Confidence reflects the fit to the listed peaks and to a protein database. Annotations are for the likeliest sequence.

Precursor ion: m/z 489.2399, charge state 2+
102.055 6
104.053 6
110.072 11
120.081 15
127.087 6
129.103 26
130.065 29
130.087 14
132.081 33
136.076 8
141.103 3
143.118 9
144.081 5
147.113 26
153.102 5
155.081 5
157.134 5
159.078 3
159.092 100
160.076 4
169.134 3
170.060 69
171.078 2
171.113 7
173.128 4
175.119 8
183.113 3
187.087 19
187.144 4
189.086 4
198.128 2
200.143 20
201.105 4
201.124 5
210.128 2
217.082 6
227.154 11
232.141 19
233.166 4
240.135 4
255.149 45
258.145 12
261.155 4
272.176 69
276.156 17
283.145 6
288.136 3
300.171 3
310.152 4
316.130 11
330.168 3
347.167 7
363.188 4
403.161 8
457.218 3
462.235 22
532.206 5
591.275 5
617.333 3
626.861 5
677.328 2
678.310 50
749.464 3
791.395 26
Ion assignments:
- y1, 147.113
- y2, 276.156
- y3, 462.235
- y4, 591.275
- y5, 678.310
- y6, 791.395
- b2, 300.171
- y1-H2O, 129.103
- y1-NH3, 130.087
- y2-H2O, 258.145
- a2, 272.176
- int IS-CO, 173.128
- int IS-H2O, 183.113
- int SE-CO, 189.086
- int IS, 201.124
- int SE, 217.082
- int EW-CO, 288.136
- int EW, 316.130
- int ISE, 330.168
- int SEW, 403.161
- int SEWE, 532.206
- imm. E, 102.055
- imm. W, 159.092
Candidates:
1. WISEWEK 99%
Precursor error: -0.2 ppm; Explained intensity: 51%; Bonds covered: 6 of 6; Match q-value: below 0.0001; Protein match: tRNA (guanine-N(1)-)-methyltransferase (trmD, O31741); Position in protein: 236-242; Taxon: Bacillus subtilis; Stretches of unproven order: none

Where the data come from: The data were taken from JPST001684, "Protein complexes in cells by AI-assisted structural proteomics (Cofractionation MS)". The sample was sourced from Bacillus subtilis subsp. subtilis str. 168. Sample details: strain: 168. Protease for the digest: trypsin. MS used: Q Exactive.